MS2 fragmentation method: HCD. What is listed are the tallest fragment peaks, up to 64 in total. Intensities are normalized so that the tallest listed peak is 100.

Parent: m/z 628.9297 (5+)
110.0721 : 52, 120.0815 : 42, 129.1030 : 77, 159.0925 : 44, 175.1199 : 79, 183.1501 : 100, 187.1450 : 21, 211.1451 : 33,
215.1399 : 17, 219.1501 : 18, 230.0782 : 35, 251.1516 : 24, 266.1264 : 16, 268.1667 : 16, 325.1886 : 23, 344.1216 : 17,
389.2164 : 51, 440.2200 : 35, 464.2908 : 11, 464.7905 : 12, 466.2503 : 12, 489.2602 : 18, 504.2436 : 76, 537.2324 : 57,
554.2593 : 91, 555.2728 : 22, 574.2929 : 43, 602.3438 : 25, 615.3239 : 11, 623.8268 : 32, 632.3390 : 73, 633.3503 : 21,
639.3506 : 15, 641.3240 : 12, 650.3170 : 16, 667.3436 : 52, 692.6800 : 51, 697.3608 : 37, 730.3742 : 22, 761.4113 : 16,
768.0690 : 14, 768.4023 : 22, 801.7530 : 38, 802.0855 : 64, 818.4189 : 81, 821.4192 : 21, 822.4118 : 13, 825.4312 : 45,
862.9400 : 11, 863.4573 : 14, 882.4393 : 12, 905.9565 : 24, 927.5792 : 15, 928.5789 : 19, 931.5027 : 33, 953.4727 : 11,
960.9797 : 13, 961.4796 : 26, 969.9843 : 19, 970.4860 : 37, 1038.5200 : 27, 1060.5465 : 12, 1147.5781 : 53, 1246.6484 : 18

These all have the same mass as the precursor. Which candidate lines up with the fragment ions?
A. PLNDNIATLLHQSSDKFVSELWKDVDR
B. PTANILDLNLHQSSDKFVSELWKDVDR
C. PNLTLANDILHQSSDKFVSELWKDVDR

PLNDNIATLLHQSSDKFVSELWKDVDR, choice A. Counting the matched b and y ions gives 27 for A, 19 for B and 21 for C.

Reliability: secure, 99%
Peak annotations: {"183.1501": "a2", "554.2593": "b5", "818.4189": "y6", "175.1199": "y1", "504.2436": "y4", "632.3390": "y5", "802.0855": "y20³⁺ 13C", "537.2324": "b5-NH3", "1147.5781": "y9", "110.0721": "Imm-H", "667.3436": "b6", "389.2164": "y3", "692.6800": "y17³⁺", "825.4312": "y21³⁺", "159.0925": "Imm-W", "574.2929": "y9²⁺", "120.0815": "Imm-F", "801.7530": "y20³⁺", "697.3608": "y11²⁺", "970.4860": "y16²⁺ 13C", "230.0782": "int ND", "440.2200": "b4", "931.5027": "y7", "211.1451": "b2", "623.8268": "y10²⁺", "1038.5200": "y17²⁺", "961.4796": "y16-NH3²⁺", "905.9565": "y15²⁺", "251.1516": "int LH", "325.1886": "b3", "730.3742": "y18³⁺", "768.4023": "y19³⁺ 13C", "821.4192": "b8-H2O", "187.1450": "int TL-CO", "969.9843": "y16²⁺", "1246.6484": "y10", "344.1216": "int NDN", "215.1399": "int TL", "266.1264": "int HQ", "650.3170": "b6-NH3", "761.4113": "y12²⁺", "639.3506": "a6", "768.0690": "y19³⁺", "960.9797": "y16-H2O²⁺", "1060.5465": "y8", "466.2503": "y7²⁺"}